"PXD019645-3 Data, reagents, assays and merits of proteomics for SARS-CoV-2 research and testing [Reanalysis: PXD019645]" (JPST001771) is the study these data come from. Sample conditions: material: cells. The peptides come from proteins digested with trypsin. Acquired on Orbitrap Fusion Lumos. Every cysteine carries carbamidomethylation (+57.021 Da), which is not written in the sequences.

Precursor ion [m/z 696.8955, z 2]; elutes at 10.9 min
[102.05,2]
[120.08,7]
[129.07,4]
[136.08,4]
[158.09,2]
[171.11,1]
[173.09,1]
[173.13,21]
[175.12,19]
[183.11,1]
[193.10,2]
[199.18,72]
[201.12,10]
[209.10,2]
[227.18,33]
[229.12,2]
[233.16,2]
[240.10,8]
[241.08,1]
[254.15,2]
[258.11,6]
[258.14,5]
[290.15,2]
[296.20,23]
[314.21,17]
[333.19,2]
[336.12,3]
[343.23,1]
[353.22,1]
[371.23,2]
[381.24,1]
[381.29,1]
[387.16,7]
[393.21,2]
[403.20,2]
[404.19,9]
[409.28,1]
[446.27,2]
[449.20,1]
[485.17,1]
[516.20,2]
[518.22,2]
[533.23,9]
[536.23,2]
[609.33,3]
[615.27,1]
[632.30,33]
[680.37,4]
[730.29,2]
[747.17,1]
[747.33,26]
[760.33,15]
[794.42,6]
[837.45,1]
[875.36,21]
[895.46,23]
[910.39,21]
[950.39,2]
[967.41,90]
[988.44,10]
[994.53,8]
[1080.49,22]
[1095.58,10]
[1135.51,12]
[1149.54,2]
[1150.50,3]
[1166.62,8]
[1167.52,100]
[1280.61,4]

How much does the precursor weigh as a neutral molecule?
1391.776 Da, calculated as (m/z − 1.00728) × 2.

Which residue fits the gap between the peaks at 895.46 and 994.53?
The separation is 99.07, consistent with valine (V) at residue mass 99.07.

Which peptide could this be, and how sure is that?
LLATVTNAYLGTR (0.99)

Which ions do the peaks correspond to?
199.18 = a2, 227.18 = b2, 895.46 = y8, 175.12 = y1, 1095.58 = y10, 994.53 = y9, 1166.62 = y11, 794.42 = y7, 136.08 = imm(Y), 680.37 = y6, 609.33 = y5, 333.19 = y3, 446.27 = y4, 158.09 = y1-17

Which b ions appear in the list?
b2.